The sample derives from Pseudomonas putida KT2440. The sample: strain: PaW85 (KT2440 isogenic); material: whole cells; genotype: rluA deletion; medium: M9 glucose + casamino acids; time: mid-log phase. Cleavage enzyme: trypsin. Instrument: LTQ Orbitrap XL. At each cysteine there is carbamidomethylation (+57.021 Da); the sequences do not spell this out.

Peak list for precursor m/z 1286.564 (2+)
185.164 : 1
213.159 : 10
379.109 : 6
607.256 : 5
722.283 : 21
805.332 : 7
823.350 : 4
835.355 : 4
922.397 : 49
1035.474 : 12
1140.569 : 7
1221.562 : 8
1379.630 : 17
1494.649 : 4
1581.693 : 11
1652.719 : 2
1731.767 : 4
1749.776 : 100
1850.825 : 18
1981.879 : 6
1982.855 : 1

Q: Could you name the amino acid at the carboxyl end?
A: Lysine (K).

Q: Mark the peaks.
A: 607.26 is y5, 722.28 is y6, 922.40 is y8, 1035.47 is y9, 1221.56 is y10, 1379.63 is y12, 1494.65 is y13, 1581.69 is y14, 1652.72 is y15, 1749.78 is y16, 1981.88 is y18, 213.16 is b2, 823.35 is b7, 1731.77 is y16-H2O, 805.33 is b7-H2O, 185.16 is a2, 379.11 is internal-MSC

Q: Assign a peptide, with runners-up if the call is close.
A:
  IVMSCMTPASDGTWISIDDEESK | 95%

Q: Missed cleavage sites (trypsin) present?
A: Missed cleavages: none.

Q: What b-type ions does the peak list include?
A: b2 and b7.